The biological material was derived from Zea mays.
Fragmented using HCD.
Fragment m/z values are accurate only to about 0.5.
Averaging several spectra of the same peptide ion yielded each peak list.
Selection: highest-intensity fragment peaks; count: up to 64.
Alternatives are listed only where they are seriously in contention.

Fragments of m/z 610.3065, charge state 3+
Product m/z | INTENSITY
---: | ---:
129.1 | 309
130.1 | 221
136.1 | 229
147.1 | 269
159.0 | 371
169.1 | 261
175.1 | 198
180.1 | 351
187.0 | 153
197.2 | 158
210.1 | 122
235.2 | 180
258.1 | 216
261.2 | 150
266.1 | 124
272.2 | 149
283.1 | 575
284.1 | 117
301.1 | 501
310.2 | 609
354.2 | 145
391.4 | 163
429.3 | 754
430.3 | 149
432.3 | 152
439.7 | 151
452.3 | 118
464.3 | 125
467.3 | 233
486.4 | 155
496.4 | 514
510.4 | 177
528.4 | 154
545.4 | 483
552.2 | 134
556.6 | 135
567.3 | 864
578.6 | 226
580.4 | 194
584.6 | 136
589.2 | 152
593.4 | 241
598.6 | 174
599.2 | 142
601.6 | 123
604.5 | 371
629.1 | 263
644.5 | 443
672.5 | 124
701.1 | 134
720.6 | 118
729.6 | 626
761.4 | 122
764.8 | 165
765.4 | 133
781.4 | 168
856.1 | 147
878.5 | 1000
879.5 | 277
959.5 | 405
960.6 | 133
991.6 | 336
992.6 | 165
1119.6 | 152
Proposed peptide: EGNAGGSHQLPHVLQER
ID confidence: 0.99
Modified residues: none
Intensity explained: 56%
Bonds covered: 15 of 16
Order not shown by the fragments: Q15-E16
Fragment ions:
175.1: y1 +R
432.3: y3 +QE
545.4: y4 +L
644.5: y5 +V
781.4: y6 +H
391.4: y6++
878.5: y7 +P
991.6: y8 +L
496.4: y8++
1119.6: y9 +Q
629.1: y10++ +H
672.5: y11++ +S
701.1: y12++ +G
729.6: y13++ +G
567.3: y16+++ +GNA
187.0: b2 +EG
301.1: b3 +N
429.3: b5 +AG
593.4: b12++
528.4: y4-NH3
720.6: y13-H2O++
169.1: b2-H2O
354.2: b4-H2O
159.0: a2
604.5: precursor-H2O+++
430.3: b5 13C
879.5: y7 13C
992.6: y8 13C